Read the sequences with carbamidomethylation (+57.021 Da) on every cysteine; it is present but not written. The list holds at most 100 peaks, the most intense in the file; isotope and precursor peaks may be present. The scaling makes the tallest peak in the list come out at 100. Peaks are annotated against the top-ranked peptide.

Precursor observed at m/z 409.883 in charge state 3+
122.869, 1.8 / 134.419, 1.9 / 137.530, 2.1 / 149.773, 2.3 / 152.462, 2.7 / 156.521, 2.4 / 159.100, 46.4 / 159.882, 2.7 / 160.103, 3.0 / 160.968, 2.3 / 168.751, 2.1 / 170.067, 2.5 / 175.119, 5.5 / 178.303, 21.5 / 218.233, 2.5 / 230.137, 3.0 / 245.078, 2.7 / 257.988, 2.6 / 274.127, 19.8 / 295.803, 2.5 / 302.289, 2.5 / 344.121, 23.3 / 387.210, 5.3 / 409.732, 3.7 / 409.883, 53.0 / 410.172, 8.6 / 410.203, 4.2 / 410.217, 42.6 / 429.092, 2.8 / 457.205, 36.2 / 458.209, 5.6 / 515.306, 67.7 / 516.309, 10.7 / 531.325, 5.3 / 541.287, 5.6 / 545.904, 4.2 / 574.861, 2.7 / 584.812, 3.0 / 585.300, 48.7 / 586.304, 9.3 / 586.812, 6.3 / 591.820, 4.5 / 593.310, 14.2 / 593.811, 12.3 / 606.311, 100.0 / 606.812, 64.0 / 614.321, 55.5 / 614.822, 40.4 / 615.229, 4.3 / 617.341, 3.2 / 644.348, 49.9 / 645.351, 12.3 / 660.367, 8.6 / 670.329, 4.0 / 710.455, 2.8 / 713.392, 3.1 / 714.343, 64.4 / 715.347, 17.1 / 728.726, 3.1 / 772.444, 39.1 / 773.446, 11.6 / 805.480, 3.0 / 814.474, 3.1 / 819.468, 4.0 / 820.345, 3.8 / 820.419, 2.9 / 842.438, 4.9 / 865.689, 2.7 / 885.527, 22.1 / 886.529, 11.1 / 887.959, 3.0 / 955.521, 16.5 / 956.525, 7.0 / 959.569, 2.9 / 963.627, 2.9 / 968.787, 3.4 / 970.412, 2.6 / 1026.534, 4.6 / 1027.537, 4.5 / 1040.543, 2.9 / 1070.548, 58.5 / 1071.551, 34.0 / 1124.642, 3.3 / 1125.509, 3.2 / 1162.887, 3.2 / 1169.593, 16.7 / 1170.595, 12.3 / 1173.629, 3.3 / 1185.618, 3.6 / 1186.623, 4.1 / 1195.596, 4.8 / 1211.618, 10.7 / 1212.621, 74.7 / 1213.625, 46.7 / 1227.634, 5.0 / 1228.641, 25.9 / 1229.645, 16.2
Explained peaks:
z1: 159.100
z1 M+1: 160.103
y1: 175.119
z2: 274.127
z3: 387.210
prec^3: 409.883
prec^3 M+1: 410.217
z4: 515.306
z4+1: 516.309
y4: 531.325
prec^2: 614.321
prec^2 M+1: 614.822
c7: 714.343
c7 M+1: 715.347
c8: 842.438
c9: 955.521
c9 M+1: 956.525
c10: 1070.548
c10 M+1: 1071.551
prec: 1227.634
Call: SQVAHSSKLDR
Match probability: 65%
Measured neutral mass: 1226.627 Da

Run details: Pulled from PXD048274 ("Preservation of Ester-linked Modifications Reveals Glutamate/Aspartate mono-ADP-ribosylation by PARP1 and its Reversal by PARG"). Material from Homo sapiens was analysed. Conditions of this sample: strain: U2OS; material: cells; genotype: HPF1 knockout; treatment: hydrogen peroxide; dose: 2 mM; time: 10 min; extract: whole cell lysate, mono-ADP-ribose peptide enrichment. The sample was digested using trypsin. Instrument = Orbitrap Fusion Lumos; fragmentation = ETD.